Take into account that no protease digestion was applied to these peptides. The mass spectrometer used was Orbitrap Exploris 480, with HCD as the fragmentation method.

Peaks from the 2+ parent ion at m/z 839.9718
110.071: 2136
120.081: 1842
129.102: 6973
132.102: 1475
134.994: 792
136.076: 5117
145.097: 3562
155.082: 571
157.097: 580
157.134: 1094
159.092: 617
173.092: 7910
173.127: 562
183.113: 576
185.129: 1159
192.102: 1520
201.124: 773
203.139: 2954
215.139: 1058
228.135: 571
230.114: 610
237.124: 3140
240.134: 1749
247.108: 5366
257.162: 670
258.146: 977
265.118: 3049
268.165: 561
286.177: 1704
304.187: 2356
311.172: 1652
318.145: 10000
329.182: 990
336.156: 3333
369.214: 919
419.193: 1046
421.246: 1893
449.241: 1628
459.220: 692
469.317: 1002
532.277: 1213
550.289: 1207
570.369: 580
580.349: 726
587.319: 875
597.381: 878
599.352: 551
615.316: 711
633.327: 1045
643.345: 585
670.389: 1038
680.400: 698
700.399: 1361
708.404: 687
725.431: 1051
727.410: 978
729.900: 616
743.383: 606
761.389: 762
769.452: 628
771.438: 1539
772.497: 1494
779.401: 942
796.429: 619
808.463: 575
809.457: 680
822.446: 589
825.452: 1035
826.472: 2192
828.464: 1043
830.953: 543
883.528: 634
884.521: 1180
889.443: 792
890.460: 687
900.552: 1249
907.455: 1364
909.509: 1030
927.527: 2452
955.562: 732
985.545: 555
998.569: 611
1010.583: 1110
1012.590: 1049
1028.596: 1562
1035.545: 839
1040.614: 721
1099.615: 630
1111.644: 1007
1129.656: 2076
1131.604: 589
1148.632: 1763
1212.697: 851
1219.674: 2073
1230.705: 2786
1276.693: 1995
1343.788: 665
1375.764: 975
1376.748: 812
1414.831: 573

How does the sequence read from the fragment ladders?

The precursor, m/z 839.9718 with charge state 2+, has neutral mass 1677.929 Da.

The y series goes from the C-terminus, and its starting value is water plus a proton (19.018):
y1 132.102: +113.084 = L/I
y2 203.139: +71.037 = A
y3 304.187: +101.048 = T
y 772.497: +468.310 = residues not identified by this step
y 900.552: +128.055 = Q
y 1129.656: +229.104 = a gap consistent with Q + T
y 1230.705: +101.049 = T
y 1343.788: +113.083 = L/I
y 1414.831: +71.043 = A
Taking the last y ion from MH+ leaves 264.11 = a gap consistent with T + Y

The b-ion series, read from the N-terminus, with a start of 1.007 (one proton):
b2 265.118: +264.111 = a gap consistent with T + Y
b3 336.156: +71.038 = A
b4 449.241: +113.085 = L/I
b5 550.289: +101.048 = T
b7 779.401: +229.112 = a gap consistent with Q + T
b8 907.455: +128.054 = Q
b9 1035.545: +128.090 = K
b10 1148.632: +113.087 = L/I
b11 1219.674: +71.042 = A
b12 1276.693: +57.019 = G
b13 1375.764: +99.071 = V
Delta mass, final b ion to full peptide (MH+ minus water): 285.16 = a gap consistent with E + R, or V + W

Together the steps give [264.111]ALT[229.112]QKLAGVTAL, with each open stretch written as its mass. L = Leu or Ile.

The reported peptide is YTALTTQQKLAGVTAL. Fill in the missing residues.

The gap of 264.111 is YT, calculated 264.111.
The gap of 229.112 is TQ, calculated 229.106.
Its calculated mass is 1677.930 Da, and the precursor gives 1677.929.

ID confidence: 99%
Peak annotations: 132.102 y1 | 203.139 y2 | 304.187 y3 | 772.497 y8 | 900.552 y9 | 1129.656 y11 | 1230.705 y12 | 1343.788 y13 | 1414.831 y14 | 265.118 b2 | 336.156 b3 | 449.241 b4 | 550.289 b5 | 779.401 b7 | 907.455 b8 | 1035.545 b9 | 1148.632 b10 | 1219.674 b11 | 1276.693 b12 | 1375.764 b13 | 185.129 y2-18 | 286.177 y3-18 | 883.528 y9-17 | 1111.644 y11-18 | 1212.697 y12-18 | 247.108 b2-18 | 318.145 b3-18 | 532.277 b5-18 | 633.327 b6-18 | 761.389 b7-18 | 889.443 b8-18 | 1131.604 b10-17 | 729.900 b14-18^2 | 237.124 a2 | 421.246 a4 | 129.102 internal GV-28 | 145.097 internal TA-28 | 155.082 internal TA-18 | 157.097 internal GV | 173.092 internal TA | 173.127 internal VT-28 | 183.113 internal VT-18 | 201.124 internal VT | 215.139 internal LT | 228.135 internal AGV | 230.114 internal TQ | 240.134 internal GVT-18 | 257.162 internal QK | 258.146 internal GVT | 329.182 internal AGVT | 459.220 internal TTQQ | 136.076 immonium Y